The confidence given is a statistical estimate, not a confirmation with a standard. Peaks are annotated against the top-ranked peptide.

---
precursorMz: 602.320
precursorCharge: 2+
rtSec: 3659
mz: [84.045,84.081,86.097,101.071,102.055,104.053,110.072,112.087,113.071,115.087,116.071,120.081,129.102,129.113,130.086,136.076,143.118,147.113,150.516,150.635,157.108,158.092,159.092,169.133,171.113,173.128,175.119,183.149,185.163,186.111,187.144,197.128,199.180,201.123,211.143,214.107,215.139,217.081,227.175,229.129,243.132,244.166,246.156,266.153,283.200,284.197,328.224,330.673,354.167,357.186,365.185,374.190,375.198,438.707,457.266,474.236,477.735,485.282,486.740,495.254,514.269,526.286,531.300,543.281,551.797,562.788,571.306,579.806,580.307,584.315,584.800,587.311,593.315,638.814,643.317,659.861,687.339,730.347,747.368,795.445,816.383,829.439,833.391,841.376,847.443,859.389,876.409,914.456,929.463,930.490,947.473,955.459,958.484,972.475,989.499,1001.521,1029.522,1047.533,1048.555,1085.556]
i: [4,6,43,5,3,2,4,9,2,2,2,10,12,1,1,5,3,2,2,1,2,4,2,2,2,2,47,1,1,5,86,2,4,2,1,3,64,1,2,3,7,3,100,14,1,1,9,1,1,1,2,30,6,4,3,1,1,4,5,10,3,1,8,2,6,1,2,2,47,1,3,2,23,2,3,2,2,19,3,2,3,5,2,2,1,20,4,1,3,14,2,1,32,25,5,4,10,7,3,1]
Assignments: 246.156 -> y2 | 187.144 -> a2 | 215.139 -> b2 | 175.119 -> y1 | 86.097 -> imm. L/I | 958.484 -> b8 | 374.190 -> y6 2+ | 972.475 -> y8-NH3 | 593.315 -> prec-H2O 2+ | 859.389 -> y7-NH3 | 730.347 -> y6-NH3 | 930.490 -> a8 | 495.254 -> y8 2+ | 1029.522 -> b9 | 112.087 -> imm. R-NH3 | 328.224 -> b3 | 531.300 -> y4 | 243.132 -> int LE | 375.198 -> y3 | 551.797 -> y9 2+ | 829.439 -> b7 | 989.499 -> y8 | 486.740 -> y8-NH3 2+ | 1001.521 -> a9 | 199.180 -> int LL-CO | 876.409 -> y7 | 158.092 -> y1-NH3 | 84.045 -> imm. E-H2O | 438.707 -> y7 2+ | 747.368 -> y6 | 514.269 -> y4-NH3 | 457.266 -> b4 | 229.129 -> y2-NH3 | 102.055 -> imm. E | 643.317 -> y5-NH3 | 227.175 -> int LL | 157.108 -> y1-H2O | 543.281 -> y9-NH3 2+ | 197.128 -> b2-H2O | 365.185 -> y6-H2O 2+ | 330.673 -> y5 2+ | 357.186 -> y3-H2O | 129.113 -> imm. R | 1085.556 -> y9-NH3 | 217.081 -> int ES | 526.286 -> b5-H2O
Leading candidate: TLLESEREAR
Confidence: 99%
Modified residues: none
Theoretical neutral mass: 1202.6255 Da
Backbone bonds with an ion: 9 of 9
Source protein: Small ribosomal subunit protein eS28 (RPS28, P62857)
Organism: Homo sapiens
Measured neutral mass: 1202.625 Da

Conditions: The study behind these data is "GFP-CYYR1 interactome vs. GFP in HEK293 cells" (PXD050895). The biological material was derived from Homo sapiens. Recorded for this sample: strain: HEK293; material: cell lysate; extract: GFP-Trap affinity pull-down. Digest: trypsin. Instrument used: Q Exactive HF-X. Fragmentation used: HCD.